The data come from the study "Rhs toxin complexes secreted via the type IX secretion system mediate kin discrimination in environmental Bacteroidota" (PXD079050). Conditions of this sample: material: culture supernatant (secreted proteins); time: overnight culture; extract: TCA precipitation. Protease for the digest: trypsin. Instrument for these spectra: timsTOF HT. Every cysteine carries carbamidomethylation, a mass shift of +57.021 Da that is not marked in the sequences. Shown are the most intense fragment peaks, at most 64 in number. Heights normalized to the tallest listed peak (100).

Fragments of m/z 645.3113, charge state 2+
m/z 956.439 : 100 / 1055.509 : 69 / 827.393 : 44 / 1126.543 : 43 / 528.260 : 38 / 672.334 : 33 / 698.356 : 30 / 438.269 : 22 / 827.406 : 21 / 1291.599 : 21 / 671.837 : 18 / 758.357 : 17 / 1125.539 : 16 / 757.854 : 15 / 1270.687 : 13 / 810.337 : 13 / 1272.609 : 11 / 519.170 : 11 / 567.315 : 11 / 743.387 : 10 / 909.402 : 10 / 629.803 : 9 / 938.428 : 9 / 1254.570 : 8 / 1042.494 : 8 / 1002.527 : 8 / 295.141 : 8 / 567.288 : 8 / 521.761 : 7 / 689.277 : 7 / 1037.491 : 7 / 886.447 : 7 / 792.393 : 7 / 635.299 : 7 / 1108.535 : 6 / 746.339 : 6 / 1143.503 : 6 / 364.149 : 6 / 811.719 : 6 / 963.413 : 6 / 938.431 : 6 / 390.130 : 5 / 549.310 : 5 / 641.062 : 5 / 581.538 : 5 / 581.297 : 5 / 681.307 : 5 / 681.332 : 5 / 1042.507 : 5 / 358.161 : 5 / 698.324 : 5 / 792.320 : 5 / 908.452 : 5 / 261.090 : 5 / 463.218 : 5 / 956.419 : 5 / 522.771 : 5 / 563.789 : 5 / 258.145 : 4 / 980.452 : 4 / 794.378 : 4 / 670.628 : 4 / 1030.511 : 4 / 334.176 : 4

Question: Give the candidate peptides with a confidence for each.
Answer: YAVEEMEKYK
P(correct): 99%

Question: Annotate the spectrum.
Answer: internal EK = 258.145 | internal EM = 261.090 | b3 = 334.176 | internal VEE = 358.161 | internal EEM = 390.130 | y3 = 438.269 | b4 = 463.218 | y8(2+) = 528.260 | y4-H2O = 549.310 | y4 = 567.315 | y5-NH3 = 681.332 | y5 = 698.356 | y6 = 827.393 | y7-H2O = 938.428 | y7 = 956.439 | b8-NH3 = 963.413 | b8 = 980.452 | y8-H2O = 1037.491 | y8 = 1055.509 | y9-H2O = 1108.535 | y9 = 1126.543 | b9 = 1143.503